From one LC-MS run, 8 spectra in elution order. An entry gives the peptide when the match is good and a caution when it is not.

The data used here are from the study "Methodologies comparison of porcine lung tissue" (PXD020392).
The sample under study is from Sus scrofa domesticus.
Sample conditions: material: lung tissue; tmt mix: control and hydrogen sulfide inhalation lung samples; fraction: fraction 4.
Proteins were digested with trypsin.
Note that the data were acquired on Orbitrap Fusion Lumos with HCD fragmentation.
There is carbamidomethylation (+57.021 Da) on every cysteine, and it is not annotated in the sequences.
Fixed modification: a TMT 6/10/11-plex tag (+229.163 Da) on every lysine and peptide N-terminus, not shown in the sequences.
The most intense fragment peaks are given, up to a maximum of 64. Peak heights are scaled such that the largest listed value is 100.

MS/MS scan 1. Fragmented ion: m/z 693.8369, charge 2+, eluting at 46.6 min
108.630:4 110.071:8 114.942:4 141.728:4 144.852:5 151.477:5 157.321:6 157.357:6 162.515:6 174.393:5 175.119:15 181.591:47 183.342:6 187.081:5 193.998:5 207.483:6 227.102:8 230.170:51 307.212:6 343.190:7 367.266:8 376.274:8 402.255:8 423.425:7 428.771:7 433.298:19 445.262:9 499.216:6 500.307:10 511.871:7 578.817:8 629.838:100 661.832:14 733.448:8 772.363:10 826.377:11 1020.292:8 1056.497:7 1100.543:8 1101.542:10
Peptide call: unassigned
Precursor neutral mass: 1385.659 Da

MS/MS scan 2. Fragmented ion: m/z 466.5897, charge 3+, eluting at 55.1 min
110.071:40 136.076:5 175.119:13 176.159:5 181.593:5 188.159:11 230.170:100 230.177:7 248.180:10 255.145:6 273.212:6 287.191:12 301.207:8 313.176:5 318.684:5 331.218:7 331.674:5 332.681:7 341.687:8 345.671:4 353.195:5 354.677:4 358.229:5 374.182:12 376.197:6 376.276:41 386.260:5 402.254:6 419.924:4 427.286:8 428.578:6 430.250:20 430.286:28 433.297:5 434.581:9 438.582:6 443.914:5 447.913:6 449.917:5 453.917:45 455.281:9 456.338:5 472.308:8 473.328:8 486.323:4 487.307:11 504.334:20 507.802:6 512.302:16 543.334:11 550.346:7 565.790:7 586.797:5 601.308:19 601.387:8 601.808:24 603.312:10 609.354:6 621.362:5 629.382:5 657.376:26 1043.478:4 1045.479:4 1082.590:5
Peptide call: unidentified
Precursor neutral mass: 1396.747 Da

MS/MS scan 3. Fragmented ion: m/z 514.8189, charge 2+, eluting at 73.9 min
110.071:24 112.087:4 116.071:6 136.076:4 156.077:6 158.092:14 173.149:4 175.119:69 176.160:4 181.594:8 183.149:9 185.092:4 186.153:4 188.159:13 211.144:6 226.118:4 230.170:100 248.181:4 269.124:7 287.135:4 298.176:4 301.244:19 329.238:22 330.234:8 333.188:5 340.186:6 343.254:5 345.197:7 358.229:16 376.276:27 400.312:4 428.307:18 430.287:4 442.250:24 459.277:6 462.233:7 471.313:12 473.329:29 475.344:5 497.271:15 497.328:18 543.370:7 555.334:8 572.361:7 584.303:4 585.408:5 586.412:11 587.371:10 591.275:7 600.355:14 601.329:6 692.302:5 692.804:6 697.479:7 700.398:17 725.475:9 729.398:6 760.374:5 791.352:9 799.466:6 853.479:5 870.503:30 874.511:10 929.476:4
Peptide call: VVSPLER [long shot, 30%]; or another sequence or form [likely, 70%]
Precursor neutral mass: 1027.623 Da
Matched peaks:
immonium R-NH3: 112.087
y1-NH3: 158.092
y1: 175.119
tag ion: 230.170
y2-NH3: 287.135
SPL internal: 298.176
a1: 301.244
b1: 329.238
PLE internal: 340.186
a2: 400.312
b2: 428.307
y4-NH3: 497.271
b3-H2O: 497.328
y5-NH3: 584.303
y5: 601.329
a5: 697.479
y6: 700.398
b5: 725.475

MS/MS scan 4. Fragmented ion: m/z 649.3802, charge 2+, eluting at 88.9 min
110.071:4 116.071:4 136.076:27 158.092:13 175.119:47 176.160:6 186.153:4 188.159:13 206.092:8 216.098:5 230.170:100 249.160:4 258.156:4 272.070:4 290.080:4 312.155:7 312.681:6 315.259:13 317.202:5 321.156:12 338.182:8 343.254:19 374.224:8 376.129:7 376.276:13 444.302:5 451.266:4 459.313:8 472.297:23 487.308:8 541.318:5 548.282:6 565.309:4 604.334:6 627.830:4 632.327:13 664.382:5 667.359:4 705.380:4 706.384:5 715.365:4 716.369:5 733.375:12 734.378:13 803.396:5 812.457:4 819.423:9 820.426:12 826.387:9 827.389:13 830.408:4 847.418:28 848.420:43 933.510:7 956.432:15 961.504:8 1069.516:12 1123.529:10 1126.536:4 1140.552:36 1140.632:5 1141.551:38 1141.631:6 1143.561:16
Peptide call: LQYNSSK [long shot, 30%]; or another sequence or form [likely, 70%]
Precursor neutral mass: 1296.746 Da
Matched peaks:
immonium Y: 136.076
tag ion: 230.170
a1: 315.259
b1: 343.254
y1: 376.276
y4: 664.382
Likely co-fragmented peptide: LECTNLYR/2 at m/z 649.34, with y1 175.119, y2 338.182, y3 451.266, b2 472.297, y4 565.309, b3 632.327, b4 733.375, y6 826.387, b5 847.418

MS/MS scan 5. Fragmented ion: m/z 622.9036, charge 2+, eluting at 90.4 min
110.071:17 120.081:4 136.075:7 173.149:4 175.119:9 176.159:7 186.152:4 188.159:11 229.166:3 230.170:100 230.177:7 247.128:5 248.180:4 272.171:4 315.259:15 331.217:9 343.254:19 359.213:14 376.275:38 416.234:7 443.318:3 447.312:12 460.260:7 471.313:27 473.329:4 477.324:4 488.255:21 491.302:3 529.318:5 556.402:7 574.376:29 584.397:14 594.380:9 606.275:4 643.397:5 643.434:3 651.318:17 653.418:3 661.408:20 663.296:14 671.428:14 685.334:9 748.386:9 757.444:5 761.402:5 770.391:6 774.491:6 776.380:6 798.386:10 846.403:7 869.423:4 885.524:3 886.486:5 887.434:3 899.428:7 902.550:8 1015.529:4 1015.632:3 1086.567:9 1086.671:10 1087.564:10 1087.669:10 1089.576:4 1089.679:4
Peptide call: IQLSPTK [very likely, 95%]
PTMs: only the fixed ones | Error: +1.7 ppm | Precursor neutral mass: 1243.793 Da | Residues whose order the peaks leave open: none
Matched peaks:
tag ion: 230.170
a1: 315.259
b1: 343.254
y1: 376.275
a2: 443.318
b2: 471.313
y2: 477.324
a3: 556.402
y3: 574.376
b3: 584.397
y4-H2O: 643.397
a4: 643.434
b4-H2O: 653.418
y4: 661.408
b4: 671.428
y5: 774.491
y6-NH3: 885.524
y6: 902.550

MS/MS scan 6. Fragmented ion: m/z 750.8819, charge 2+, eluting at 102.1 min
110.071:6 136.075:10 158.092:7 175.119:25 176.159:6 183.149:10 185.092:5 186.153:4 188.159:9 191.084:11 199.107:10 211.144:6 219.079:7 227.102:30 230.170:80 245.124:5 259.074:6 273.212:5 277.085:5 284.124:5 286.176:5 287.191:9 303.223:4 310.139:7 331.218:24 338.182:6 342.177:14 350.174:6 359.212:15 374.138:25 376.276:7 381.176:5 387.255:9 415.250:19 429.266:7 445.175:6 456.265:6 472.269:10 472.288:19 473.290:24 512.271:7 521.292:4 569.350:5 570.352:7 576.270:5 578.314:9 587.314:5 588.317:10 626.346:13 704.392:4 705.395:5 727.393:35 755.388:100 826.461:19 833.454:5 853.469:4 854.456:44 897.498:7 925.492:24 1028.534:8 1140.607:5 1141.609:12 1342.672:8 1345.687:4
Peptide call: GQGPGEVAPEM[Oxidation]AL [very likely, 95%]
PTMs: oxidation on M11 | Error: -0.0 ppm | Precursor neutral mass: 1499.749 Da | Residues whose order the peaks leave open: P4-G5, P9-E10, M11-L13
Matched peaks:
tag ion: 230.170
PGE internal: 284.124
y3-CH4SO: 286.176
b1: 287.191
y3: 350.174
PEM[Oxidation] internal: 374.138
a2: 387.255
b2: 415.250
APEM[Oxidation] internal: 445.175
b3: 472.269
y5-CH4SO: 512.271
y5: 576.270
b5: 626.346
a6: 727.393
b6: 755.388
a7: 826.461
b7: 854.456
a8: 897.498
b8: 925.492

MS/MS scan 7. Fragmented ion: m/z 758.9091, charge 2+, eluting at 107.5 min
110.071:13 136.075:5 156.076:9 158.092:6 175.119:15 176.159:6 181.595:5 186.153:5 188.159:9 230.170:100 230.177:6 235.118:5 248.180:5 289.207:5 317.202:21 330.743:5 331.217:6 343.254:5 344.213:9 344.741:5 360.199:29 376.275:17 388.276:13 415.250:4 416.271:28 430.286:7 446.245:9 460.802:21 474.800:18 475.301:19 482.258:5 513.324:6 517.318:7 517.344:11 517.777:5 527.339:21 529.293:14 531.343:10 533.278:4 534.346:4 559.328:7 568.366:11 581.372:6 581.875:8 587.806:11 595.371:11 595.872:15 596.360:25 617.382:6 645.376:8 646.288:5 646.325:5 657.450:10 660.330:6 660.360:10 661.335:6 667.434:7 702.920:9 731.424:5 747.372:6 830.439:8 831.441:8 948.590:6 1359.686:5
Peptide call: NANMVAVLDQGR [very likely, 90%]
PTMs: only the fixed ones | Error: +0.4 ppm | Precursor neutral mass: 1515.804 Da | Residues whose order the peaks leave open: V5-A6, V7-D9, Q10-G11
Matched peaks:
y1-NH3: 158.092
y1: 175.119
tag ion: 230.170
b1: 344.213
y3: 360.199
b2: 415.250
b3: 529.293
b4: 660.330
b6: 830.439
b6 isotope: 831.441

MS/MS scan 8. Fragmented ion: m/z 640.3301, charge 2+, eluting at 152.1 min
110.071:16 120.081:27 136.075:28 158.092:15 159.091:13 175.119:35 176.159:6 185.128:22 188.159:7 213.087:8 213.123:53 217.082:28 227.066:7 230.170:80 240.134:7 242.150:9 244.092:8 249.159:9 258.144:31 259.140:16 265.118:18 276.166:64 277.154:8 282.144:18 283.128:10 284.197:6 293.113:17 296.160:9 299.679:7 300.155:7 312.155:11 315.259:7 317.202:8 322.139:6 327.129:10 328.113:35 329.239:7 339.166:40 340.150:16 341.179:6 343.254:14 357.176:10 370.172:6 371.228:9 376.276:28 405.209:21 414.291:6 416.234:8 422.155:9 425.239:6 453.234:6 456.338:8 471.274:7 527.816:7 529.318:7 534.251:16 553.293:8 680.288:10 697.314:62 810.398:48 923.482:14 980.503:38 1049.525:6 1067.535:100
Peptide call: no peptide assigned
Precursor neutral mass: 1278.646 Da